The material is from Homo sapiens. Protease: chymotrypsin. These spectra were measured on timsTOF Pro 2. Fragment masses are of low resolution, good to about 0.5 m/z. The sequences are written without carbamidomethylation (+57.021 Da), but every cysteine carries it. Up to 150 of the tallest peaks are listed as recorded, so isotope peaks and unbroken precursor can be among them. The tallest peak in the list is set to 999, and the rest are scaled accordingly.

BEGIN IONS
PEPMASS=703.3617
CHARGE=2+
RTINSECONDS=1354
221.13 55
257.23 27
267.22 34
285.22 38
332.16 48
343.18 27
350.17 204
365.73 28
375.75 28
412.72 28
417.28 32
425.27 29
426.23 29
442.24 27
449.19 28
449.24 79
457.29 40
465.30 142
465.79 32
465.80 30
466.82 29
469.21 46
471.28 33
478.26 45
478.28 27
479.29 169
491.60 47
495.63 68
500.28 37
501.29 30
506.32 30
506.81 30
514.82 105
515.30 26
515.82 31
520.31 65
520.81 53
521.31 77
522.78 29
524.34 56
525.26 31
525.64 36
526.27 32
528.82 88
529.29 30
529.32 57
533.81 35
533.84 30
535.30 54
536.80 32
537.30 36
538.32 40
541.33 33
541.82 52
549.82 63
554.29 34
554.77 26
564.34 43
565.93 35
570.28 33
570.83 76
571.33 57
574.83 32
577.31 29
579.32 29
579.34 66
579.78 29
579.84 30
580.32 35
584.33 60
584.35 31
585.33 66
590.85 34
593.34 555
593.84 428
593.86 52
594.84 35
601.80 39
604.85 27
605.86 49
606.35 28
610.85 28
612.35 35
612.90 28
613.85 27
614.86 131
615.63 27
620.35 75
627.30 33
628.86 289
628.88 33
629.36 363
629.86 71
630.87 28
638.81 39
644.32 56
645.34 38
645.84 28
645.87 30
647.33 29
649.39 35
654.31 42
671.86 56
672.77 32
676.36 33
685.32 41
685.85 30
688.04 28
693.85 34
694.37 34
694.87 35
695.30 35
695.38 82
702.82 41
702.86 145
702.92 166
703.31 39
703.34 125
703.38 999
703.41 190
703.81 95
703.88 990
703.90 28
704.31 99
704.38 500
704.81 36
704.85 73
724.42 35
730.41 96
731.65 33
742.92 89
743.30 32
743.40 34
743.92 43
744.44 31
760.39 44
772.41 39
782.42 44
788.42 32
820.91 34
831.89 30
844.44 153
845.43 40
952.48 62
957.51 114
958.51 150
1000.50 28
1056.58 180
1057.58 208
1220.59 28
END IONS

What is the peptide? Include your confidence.
GKVKEGMNIVEAM
Est. probability: 0.99
Other candidates: none close

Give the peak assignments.
593.34 is b11^2+; 628.86 is b12^2+; 350.17 is y3; 1056.58 is b10; 479.29 is b9^2+; 844.44 is b8; 957.51 is b9; 730.41 is b7; 528.82 is b10^2+; 449.24 is y4; 571.33 is a6; 524.34 is b5-H2O; 221.13 is y2; 332.16 is y3-H2O; 845.43 is b8 isotope; 285.22 is b3; 267.22 is b3-H2O; 676.36 is y6; 1220.59 is y11; 257.23 is a3